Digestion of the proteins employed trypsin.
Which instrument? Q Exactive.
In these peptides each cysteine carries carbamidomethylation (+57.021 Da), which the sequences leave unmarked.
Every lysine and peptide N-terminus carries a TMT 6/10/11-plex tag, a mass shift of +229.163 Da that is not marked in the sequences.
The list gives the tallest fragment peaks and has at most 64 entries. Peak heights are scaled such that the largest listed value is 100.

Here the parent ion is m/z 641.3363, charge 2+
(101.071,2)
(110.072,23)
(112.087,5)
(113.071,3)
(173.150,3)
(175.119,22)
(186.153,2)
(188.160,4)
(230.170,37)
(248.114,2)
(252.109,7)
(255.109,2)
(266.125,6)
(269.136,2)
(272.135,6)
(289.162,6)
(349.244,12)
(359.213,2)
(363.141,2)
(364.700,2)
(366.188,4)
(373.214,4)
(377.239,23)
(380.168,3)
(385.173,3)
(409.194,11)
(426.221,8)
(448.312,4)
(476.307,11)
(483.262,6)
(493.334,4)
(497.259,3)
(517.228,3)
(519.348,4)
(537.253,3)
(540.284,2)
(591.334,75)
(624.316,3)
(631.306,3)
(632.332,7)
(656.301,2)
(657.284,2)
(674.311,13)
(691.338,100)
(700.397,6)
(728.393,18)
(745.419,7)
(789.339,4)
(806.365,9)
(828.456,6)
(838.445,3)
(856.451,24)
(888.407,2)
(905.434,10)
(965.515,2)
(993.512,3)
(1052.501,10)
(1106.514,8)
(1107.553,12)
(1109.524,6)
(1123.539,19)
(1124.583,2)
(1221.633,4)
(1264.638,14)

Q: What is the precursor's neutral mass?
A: Evaluating 2 × (m/z − 1.00728) gives 1280.658 Da.

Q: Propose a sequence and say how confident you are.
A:
1. FVDHQHNR [0.99]

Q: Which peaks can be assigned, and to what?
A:
- Imm-Q, 101.071
- Imm-H, 110.072
- Imm-R-NH3, 112.087
- y1, 175.119
- intact tag, 230.170
- int(HN), 252.109
- int(HQ), 266.125
- y2-NH3, 272.135
- y2, 289.162
- a1, 349.244
- b4²⁺, 364.700
- b1, 377.239
- int(QHN), 380.168
- y3-NH3, 409.194
- y3, 426.221
- a2, 448.312
- b2, 476.307
- b6²⁺, 497.259
- int(HQHN), 517.228
- y4-NH3, 537.253
- b3, 591.334
- prec-H2O²⁺, 632.332
- y5-NH3, 674.311
- y5, 691.338
- a4, 700.397
- b4, 728.393
- y6-NH3, 789.339
- y6, 806.365
- a5, 828.456
- b5-H2O, 838.445
- b5, 856.451
- y7-NH3, 888.407
- y7, 905.434
- a6, 965.515
- b6, 993.512
- b7, 1107.553

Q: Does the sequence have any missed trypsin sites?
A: No, none.

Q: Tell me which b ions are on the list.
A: b1, b2, b3, b4, b5, b6 and b7.

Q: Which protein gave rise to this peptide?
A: Zinc ABC transporter ATP-binding protein (QU38_09150, A0AA40JMD5), residues 250 to 257; the same sequence is also encoded elsewhere (other genes: 6).